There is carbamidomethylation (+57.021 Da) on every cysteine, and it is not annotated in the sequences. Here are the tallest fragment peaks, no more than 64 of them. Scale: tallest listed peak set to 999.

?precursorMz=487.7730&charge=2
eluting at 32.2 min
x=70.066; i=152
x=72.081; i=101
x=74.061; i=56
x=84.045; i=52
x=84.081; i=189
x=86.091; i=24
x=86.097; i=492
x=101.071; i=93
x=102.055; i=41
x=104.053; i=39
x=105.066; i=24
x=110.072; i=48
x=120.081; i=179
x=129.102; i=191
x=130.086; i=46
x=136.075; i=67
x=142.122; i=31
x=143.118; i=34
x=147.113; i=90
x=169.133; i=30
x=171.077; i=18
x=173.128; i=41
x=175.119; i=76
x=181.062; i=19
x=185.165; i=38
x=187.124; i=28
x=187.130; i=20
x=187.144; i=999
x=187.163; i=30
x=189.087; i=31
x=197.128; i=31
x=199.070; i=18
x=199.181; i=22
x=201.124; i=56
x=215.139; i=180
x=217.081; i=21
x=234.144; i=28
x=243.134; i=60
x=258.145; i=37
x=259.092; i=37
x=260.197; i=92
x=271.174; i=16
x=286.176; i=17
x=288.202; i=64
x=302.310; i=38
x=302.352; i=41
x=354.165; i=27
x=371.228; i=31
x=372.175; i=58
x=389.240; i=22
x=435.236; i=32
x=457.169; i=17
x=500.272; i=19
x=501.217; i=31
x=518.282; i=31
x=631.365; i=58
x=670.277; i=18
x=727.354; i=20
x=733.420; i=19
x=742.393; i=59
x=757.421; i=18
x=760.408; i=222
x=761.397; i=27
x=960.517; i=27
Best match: TIELEELK
Conf.: medium, 70%
Other contenders: TIEIEELK (very low, 30%)
Observed mass: 973.531 Da
Peak assignments under the best match:
147.113,y1
260.197,y2
389.240,y3
518.282,y4
631.365,y5
760.408,y6
215.139,b2
129.102,y1-H2O
130.086,y1-NH3
371.228,y3-H2O
500.272,y4-H2O
742.393,y6-H2O
197.128,b2-H2O
74.061,a1
187.144,a2
243.134,internal-IE
259.092,internal-EE
354.165,internal-ELE-H2O
372.175,internal-ELE
501.217,internal-ELEE
84.045,Imm-E-H2O
84.081,Imm-K-NH3
86.097,Imm-L/I
102.055,Imm-E

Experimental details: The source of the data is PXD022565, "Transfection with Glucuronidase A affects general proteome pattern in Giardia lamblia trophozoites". This sample is of Giardia duodenalis assemblage B origin. Trophozoite pellets lysed in 8 M urea, reduced, alkylated, acetone precipitated, trypsin digested; 500 ng injected in triplicate on EASY-nLC 1000 C18 60 min gradient, Q Exactive HF, top-15 data-dependent acquisition. Conditions of this sample: strain: WBC6; material: trophozoites; genotype: wild type (untransfected); medium: modified TYI-S-33. The digest was prepared with trypsin. The instrument in this experiment was Q Exactive HF; ions were fragmented by HCD.